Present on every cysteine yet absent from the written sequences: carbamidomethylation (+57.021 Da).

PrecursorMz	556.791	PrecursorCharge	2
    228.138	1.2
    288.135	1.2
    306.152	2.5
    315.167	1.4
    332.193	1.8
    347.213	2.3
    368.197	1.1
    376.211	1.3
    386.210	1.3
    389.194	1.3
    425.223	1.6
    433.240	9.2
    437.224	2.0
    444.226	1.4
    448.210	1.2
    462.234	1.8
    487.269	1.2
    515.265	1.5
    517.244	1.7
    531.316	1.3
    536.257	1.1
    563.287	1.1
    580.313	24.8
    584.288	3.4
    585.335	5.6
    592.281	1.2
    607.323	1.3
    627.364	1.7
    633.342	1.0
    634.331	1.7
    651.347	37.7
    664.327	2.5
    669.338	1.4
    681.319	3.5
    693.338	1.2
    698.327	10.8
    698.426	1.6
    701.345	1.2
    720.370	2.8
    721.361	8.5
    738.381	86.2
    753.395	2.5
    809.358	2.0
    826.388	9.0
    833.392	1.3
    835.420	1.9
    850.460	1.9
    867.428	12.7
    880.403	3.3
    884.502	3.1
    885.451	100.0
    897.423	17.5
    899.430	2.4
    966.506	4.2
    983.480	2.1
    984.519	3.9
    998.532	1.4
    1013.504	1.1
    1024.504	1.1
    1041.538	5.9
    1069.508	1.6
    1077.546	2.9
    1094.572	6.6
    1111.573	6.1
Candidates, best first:
1. AGVFSAFTQGK 0.99
Elemental formula: C51H77N13O15 | Theoretical neutral mass: 1111.5662 Da
Peak labels:
228.138: b3+
315.167: y3-NH3+
332.193: y3+
433.240: y4+
444.226: b5-H2O+
462.234: b5+
515.265: b6-H2O+
563.287: y5-NH3+
580.313: y5+
633.342: y6-H2O+
634.331: y6-NH3+
651.347: y6+
720.370: y7-H2O+
721.361: y7-NH3+
738.381: y7+
867.428: y8-H2O+
885.451: y8+
966.506: y9-H2O+
984.519: y9+
1024.504: y10-NH3+
1041.538: y10+

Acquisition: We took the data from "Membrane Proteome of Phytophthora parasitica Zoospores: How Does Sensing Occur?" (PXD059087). The origin of the sample is Phytophthora nicotianae. Sample details: material: zoospore flagella membrane fraction; time: zoospore stage; medium: V8 liquid medium, then 2% water agar for 7 days, zoospores released in water; extract: membrane-enriched (Mem-PER), SDS-PAGE gel band in-gel tryptic digest. The proteins underwent trypsin digestion. Acquired on timsTOF Pro.